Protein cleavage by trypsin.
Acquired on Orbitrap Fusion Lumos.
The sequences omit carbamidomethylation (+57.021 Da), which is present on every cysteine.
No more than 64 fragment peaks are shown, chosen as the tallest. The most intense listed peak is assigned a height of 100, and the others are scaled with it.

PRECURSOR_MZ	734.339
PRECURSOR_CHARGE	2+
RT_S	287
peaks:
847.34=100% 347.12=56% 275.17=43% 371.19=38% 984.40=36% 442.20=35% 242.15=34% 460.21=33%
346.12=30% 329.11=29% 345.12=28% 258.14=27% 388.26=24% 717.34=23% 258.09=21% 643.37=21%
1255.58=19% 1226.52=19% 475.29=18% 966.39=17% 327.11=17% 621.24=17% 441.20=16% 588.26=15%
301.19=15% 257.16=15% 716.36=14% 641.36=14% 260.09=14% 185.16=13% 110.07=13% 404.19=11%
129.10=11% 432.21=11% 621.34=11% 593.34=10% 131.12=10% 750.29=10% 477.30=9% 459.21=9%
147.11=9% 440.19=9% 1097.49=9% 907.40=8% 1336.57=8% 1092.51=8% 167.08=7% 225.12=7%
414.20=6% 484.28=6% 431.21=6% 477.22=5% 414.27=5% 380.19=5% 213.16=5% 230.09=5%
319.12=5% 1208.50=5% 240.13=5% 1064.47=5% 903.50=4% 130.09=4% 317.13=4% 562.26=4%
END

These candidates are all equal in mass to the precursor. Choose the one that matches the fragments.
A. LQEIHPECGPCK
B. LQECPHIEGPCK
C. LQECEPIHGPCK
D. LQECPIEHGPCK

Selected: A, LQEIHPECGPCK. The b and y ions that match come to 13 for A, 7 for B, 7 for C and 7 for D.

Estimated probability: 0.99
Fragment ions: 110.07 -> imm. H, 129.10 -> y1-H2O, 130.09 -> y1-NH3, 147.11 -> y1, 225.12 -> b2-NH3, 242.15 -> b2, 371.19 -> b3, 380.19 -> internal EIH, 404.19 -> y3, 484.28 -> b4, 593.34 -> a5, 621.24 -> y5, 621.34 -> b5, 750.29 -> y6, 847.34 -> y7, 966.39 -> y8-H2O, 984.40 -> y8, 1064.47 -> b9, 1097.49 -> y9, 1208.50 -> y10-H2O, 1226.52 -> y10, 1336.57 -> y11-H2O